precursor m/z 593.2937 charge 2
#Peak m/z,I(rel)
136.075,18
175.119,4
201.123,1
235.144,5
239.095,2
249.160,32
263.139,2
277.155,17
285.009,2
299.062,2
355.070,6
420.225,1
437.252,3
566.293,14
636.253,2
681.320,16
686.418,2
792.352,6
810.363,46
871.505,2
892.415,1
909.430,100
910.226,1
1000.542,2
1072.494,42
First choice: IYVEDEYVR
Estimated confidence: 0.99
Other candidates: none found
Mods: none
Theoretical neutral mass: 1184.5714 Da
Precursor mass error: +1.3 ppm
Protein: Probable branched-chain-amino-acid aminotransferase (ilvE, P63512)
Location: 178-186
Stretches of unproven order: Y7-V8
What each peak is:
m/z 175.119: y(1) +R
m/z 437.252: y(3) +YV
m/z 566.293: y(4) +E
m/z 681.320: y(5) +D
m/z 810.363: y(6) +E
m/z 909.430: y(7) +V
m/z 1072.494: y(8) +Y
m/z 277.155: b(2) +IY
m/z 420.225: y(3)-NH3
m/z 792.352: y(6)-H2O
m/z 249.160: a(2)
m/z 235.144: YV-CO internal
m/z 263.139: YV internal
m/z 136.075: immonium Y

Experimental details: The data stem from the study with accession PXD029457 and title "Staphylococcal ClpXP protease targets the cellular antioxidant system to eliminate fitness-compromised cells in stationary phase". The sample derives from Staphylococcus aureus. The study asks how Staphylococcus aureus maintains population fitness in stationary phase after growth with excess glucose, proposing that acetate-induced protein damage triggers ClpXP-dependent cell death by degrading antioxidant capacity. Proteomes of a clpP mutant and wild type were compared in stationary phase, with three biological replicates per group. The enzyme used for digestion was trypsin. Measured on Orbitrap Fusion Lumos.